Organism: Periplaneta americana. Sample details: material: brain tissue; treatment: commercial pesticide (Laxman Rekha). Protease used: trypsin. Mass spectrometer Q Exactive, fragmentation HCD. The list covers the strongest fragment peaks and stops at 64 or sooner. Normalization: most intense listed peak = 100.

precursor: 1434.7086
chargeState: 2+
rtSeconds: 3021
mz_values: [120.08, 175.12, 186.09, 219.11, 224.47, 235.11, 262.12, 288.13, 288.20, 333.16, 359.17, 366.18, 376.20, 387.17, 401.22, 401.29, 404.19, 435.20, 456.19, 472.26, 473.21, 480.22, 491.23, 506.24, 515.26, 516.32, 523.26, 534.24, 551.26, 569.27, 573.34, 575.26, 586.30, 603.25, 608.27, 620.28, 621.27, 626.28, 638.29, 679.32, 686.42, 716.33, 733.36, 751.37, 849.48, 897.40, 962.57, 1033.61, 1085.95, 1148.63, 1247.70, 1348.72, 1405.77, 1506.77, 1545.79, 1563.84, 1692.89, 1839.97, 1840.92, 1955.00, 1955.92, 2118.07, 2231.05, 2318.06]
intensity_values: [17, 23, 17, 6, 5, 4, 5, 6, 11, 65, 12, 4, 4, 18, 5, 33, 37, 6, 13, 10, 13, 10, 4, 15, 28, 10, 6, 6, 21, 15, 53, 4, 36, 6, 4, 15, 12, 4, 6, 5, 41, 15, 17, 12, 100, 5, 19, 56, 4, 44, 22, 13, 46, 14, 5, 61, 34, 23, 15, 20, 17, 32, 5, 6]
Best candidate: ANFAFSIYDFEGTGTVDAIYLGDILR
Probability: 0.99
Elemental formula: C133H194N30O41; Calculated mass: 2867.4018 Da; Mass error: +0.3 ppm; Share of listed intensity explained: 74%; Protein's organism: Periplaneta americana; Observed mass: 2867.403 Da; Order not shown by the fragments: A1-N2, G12-T13, G14-T15
Explained peaks:
| m/z | ion |
|---|---|
| 120.08 | imm(F) |
| 175.12 | y1 |
| 186.09 | b2 |
| 219.11 | internal FA |
| 235.11 | internal FS |
| 262.12 | internal NF |
| 288.20 | y2 |
| 333.16 | b3 |
| 366.18 | internal FAF |
| 376.20 | a4 |
| 387.17 | b4-NH3 |
| 401.29 | y3 |
| 404.19 | b4 |
| 480.22 | internal NFAF |
| 516.32 | y4 |
| 523.26 | a5 |
| 534.24 | b5-NH3 |
| 551.26 | b5 |
| 573.34 | y5 |
| 620.28 | b6-H2O |
| 621.27 | b6-NH3 |
| 638.29 | b6 |
| 686.42 | y6 |
| 733.36 | b7-H2O |
| 751.37 | b7 |
| 849.48 | y7 |
| 897.40 | b8-NH3 |
| 962.57 | y8 |
| 1033.61 | y9 |
| 1148.63 | y10 |
| 1247.70 | y11 |
| 1405.77 | y13 |
| 1563.84 | y15 |
| 1692.89 | y16 |
| 1839.97 | y17 |
| 1955.00 | y18 |